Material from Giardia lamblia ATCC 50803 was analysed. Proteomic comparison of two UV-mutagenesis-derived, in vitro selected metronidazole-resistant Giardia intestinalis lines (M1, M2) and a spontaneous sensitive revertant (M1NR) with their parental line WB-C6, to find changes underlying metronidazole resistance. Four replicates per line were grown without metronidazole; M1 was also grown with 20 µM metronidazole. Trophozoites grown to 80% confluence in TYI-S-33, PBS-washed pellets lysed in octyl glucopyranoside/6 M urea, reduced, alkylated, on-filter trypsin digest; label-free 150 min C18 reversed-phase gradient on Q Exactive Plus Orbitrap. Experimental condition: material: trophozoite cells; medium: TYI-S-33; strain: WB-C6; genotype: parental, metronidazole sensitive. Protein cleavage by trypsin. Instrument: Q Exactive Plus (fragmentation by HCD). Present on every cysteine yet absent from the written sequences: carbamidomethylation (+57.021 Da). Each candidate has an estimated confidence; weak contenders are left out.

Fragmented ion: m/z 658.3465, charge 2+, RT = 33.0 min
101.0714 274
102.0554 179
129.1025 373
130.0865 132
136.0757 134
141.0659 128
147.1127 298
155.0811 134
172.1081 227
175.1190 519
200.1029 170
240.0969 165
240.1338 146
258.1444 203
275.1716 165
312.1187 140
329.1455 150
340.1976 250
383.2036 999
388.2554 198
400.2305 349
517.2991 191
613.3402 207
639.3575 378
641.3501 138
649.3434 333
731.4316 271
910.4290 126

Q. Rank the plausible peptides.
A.
  QAEQQTLEIQK 0.99

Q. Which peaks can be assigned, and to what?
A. 129.1025 [y1-H2O+] | 649.3434 [parent-H2O++] | 147.1127 [y1+] | 101.0714 [a1+] | 731.4316 [y6+] | 172.1081 [a2+] | 258.1444 [y2-NH3+] | 388.2554 [y3+] | 517.2991 [y4+] | 102.0554 [E immonium] | 200.1029 [b2+] | 275.1716 [y2+] | 329.1455 [b3+] | 312.1187 [b3-NH3+] | 130.0865 [y1-NH3+] | 910.4290 [b8-H2O+]

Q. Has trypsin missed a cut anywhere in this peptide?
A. None present.

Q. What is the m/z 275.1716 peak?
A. It is y2+ at m/z 275.1716: the last 2 residues (QK), charge 1+.

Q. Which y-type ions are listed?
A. y1, y2, y3, y4 and y6.

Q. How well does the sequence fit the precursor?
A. Calculated m/z: 658.3462; error: +0.4 ppm.